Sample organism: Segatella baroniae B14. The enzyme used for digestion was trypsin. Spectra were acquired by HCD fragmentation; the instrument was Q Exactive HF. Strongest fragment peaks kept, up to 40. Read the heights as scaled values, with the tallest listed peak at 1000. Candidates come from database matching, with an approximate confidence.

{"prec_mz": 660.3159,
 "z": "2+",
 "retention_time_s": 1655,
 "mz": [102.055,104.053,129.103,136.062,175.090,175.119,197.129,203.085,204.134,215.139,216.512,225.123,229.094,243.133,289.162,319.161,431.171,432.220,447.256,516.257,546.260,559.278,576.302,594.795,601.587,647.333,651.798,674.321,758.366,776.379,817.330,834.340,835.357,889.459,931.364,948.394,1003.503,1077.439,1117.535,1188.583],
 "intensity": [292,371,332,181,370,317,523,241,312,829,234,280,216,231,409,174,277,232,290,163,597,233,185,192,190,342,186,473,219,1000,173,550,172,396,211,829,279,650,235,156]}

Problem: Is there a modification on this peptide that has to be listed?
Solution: Nope.

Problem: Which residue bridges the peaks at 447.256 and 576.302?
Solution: The interval measures 129.046 and matches glutamate (E), residue mass 129.043.

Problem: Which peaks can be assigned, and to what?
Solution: 204.134 (y2 +GK), 319.161 (y3 +D), 447.256 (y4 +K), 576.302 (y5 +E), 647.333 (y6 +A), 776.379 (y7 +E), 889.459 (y8 +I), 1003.503 (y9 +N), 559.278 (y10 2+ +N), 1188.583 (y11 +A), 594.795 (y11 2+), 203.085 (b2 +MA), 431.171 (b4 +NN), 129.103 (y1-H2O), 758.366 (y7-H2O), 175.090 (a2), 651.798 (precursor-NH3 2+), 215.139 (int IE-CO), 225.123 (int IE-H2O), 229.094 (int NN), 243.133 (int IE), 102.055 (imm E), 104.053 (imm M)

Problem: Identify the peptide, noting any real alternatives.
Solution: MANNIEAEKDGK
Confidence: confident

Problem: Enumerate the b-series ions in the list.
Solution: b2 and b4.

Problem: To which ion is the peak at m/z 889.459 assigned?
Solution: Ion: y8. m/z: 889.459. Corresponds to the last 8 residues (IEAEKDGK), charge 1+.

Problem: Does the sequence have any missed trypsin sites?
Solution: Number missed: 1, directly after K9.

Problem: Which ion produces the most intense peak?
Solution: Assignment for m/z 776.379: y7, i.e. the last 7 residues (EAEKDGK), charge 1+.